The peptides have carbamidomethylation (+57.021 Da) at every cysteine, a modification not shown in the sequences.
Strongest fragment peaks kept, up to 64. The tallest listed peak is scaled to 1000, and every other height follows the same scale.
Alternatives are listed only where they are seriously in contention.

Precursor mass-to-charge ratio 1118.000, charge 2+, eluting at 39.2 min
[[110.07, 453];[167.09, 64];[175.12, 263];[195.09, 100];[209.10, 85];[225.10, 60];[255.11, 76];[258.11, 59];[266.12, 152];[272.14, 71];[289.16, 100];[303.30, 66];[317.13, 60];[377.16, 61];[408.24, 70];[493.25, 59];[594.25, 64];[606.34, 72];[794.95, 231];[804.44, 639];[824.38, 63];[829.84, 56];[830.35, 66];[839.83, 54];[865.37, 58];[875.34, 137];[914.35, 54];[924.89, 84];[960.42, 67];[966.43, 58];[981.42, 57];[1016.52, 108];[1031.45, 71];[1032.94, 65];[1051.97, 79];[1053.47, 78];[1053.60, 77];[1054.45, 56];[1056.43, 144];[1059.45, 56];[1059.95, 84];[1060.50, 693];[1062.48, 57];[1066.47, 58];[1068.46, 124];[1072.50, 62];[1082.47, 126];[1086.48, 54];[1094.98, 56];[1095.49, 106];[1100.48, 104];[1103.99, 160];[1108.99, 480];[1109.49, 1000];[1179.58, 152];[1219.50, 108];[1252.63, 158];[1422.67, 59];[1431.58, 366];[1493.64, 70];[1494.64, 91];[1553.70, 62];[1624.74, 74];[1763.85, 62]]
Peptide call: DRMAHAMNEYPDSCAVLVR [90%]
Mods: only the fixed ones; Theoretical neutral mass: 2234.0031 Da; Share of listed intensity explained: 62%; Source protein: Methylthioribulose-1-phosphate dehydratase (APIP, Q96GX9); Taxon: Homo sapiens; Precursor neutral mass: 2233.985 Da
Ions assigned: immonium H (110.07), y1 (175.12), internal-AH (209.10), b2-NH3 (255.11), b2 (272.14), internal-AMN (317.13), b5-NH3 (594.25), y7 (804.44), b14 2+ (839.83), b15 2+ (875.34), b16 2+ (924.89), b17 2+ (981.42), y9 (1016.52), y18-NH3 2+ (1051.97), b9 (1056.43), y18 2+ (1060.50), precursor-H2O 2+ (1108.99), precursor-NH3 2+ (1109.49), y10 (1179.58), b10 (1219.50), y12 (1422.67), b12 (1431.58), y13 (1553.70), y14 (1624.74)

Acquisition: The sample under study is from Homo sapiens. Experimental condition: strain: HEK293; material: cells; extract: total proteome; method: SILAC labelling; fraction: 10. Protease for the digest: trypsin. Tandem mass spectra were obtained by HCD.